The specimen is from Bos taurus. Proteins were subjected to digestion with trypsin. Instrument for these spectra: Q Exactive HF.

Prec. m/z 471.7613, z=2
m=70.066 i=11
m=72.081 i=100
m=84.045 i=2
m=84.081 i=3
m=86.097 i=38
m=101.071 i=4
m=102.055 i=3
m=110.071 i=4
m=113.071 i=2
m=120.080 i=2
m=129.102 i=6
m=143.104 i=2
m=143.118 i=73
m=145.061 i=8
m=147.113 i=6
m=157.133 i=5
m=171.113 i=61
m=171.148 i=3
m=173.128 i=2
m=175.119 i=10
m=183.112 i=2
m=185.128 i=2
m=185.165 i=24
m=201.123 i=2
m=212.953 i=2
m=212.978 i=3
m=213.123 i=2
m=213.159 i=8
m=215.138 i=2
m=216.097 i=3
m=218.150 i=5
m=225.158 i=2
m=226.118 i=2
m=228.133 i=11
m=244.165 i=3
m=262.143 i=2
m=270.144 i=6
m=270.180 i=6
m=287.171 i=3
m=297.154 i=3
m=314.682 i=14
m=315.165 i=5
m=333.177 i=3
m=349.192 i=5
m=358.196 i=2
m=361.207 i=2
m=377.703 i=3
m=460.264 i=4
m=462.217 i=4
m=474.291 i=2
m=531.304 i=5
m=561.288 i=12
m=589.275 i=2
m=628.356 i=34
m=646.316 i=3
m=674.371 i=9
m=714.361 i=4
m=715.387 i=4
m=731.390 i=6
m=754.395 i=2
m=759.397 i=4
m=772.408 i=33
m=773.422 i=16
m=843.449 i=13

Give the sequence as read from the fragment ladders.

With a charge of 2+, the precursor at m/z 471.7613 amounts to 941.508 Da as a neutral molecule.

y ions: C-terminus first, starting mass water plus a proton (19.018):
y1 175.119: +156.101 = R
y3 460.264: +285.145 = perhaps E + R, or V + W (order unknown)
y4 531.304: +71.040 = A
y5 628.356: +97.052 = P
y6 715.387: +87.031 = S
y7 772.408: +57.021 = G
y8 843.449: +71.041 = A
Interval from the last y ion to the full peptide (MH+): 99.07 = V

Series: b; read from: N-terminus; start: a proton (1.007):
b2 171.113: +170.106 = perhaps A + V, or G + L/I (order unknown)
b3 228.133: +57.020 = G
b4 315.165: +87.032 = S

Reading, N- to C-terminus: VAGSPA(285.145 Da)R (unresolved stretches are given as masses).

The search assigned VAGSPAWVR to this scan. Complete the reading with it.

Gap 285.145 -> WV (285.148)
Whole peptide: calculated 941.508 Da, measured 941.508.

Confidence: confident, 99%
Fragment ions:
175.119,y1
460.264,y3
531.304,y4
628.356,y5
314.682,y5++
715.387,y6
358.196,y6++
772.408,y7
843.449,y8
171.113,b2
228.133,b3
315.165,b4
349.192,y6-H2O++
754.395,y7-H2O
377.703,y7-H2O++
297.154,b4-H2O
143.118,a2
287.171,a4
145.061,int. GS
216.097,int. AGS
70.066,imm P
72.081,imm V